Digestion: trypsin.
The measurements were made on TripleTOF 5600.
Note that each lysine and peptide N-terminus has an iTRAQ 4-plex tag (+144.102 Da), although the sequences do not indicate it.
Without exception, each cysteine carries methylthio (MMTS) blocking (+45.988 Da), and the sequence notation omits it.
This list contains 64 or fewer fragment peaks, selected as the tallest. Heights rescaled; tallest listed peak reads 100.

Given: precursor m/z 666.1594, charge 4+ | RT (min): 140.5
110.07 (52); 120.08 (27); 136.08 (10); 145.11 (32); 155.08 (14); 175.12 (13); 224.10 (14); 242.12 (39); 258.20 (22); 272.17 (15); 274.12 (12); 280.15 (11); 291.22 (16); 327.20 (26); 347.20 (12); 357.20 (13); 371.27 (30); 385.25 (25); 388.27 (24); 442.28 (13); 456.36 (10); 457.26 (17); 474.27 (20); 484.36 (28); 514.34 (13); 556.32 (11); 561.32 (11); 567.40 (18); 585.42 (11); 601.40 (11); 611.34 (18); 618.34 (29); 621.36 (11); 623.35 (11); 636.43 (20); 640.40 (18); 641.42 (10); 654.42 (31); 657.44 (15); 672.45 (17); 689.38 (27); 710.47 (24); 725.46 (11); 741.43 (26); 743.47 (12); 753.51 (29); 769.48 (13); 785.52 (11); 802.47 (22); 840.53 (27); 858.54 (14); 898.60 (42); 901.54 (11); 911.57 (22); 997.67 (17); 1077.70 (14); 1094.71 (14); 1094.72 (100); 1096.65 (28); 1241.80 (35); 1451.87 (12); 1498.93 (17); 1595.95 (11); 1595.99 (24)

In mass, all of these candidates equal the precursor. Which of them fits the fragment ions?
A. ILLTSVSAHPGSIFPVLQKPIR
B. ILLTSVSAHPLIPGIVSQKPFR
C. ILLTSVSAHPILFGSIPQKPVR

Option A, ILLTSVSAHPGSIFPVLQKPIR. Matched b and y ion counts: 14 for A, 7 for B and 7 for C.

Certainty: 0.99
Assignments:
- 1094.72: y8
- 110.07: immonium H
- 898.60: y6
- 1241.80: y9
- 145.11: intact tag
- 654.42: b5-H2O
- 371.27: b2
- 753.51: b6-H2O
- 484.36: b3
- 120.08: immonium F
- 840.53: b7-H2O
- 385.25: y3
- 1595.99: y13
- 710.47: int. PVLQK
- 911.57: b8-H2O
- 567.40: b4-H2O
- 1498.93: y12
- 672.45: b5
- 997.67: y7
- 657.44: y4
- 1077.70: y8-NH3
- 858.54: b7
- 175.12: y1
- 785.52: y5
- 456.36: a3